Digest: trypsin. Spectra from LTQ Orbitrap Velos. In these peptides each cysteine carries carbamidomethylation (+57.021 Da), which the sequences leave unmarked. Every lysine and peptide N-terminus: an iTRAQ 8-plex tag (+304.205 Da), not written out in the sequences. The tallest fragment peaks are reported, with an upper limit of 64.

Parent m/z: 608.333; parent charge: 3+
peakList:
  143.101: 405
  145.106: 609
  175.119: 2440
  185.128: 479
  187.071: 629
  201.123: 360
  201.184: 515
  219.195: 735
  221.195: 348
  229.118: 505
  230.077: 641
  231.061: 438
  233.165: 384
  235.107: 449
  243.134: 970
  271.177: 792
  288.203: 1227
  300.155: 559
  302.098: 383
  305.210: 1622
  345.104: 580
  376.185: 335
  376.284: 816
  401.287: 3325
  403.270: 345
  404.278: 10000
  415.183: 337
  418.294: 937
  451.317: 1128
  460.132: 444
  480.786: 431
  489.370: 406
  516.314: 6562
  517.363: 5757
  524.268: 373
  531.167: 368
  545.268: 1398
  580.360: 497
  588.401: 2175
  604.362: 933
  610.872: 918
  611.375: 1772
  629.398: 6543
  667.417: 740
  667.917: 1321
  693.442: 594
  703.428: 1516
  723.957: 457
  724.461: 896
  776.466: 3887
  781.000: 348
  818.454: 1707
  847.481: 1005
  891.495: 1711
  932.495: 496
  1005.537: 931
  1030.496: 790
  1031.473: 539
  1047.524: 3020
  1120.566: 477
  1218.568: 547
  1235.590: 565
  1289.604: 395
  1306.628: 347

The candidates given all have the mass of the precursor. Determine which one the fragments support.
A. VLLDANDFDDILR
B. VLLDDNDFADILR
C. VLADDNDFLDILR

Choice C (VLADDNDFLDILR). Tally of matched b and y ions: 7 for A, 7 for B and 18 for C.

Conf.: very strong, 99%
Identified fragments:
175.119  y1
185.128  internal LA
187.071  internal AD
201.123  internal LD-CO
229.118  internal LD
230.077  internal DN
231.061  internal DD
271.177  y2-NH3
288.203  y2
300.155  internal LAD
302.098  internal ADD
305.210  intact tag
345.104  internal DDN
376.185  internal DFL
376.284  a1
401.287  y3
404.278  b1
415.183  internal LADD
460.132  internal DDND
489.370  a2
516.314  y4
517.363  b2
588.401  b3
629.398  y5
703.428  b4
776.466  y6
818.454  b5
891.495  y7
932.495  b6
1005.537  y8
1030.496  b7-NH3
1047.524  b7
1120.566  y9
1218.568  y10-NH3
1235.590  y10
1289.604  y11-NH3
1306.628  y11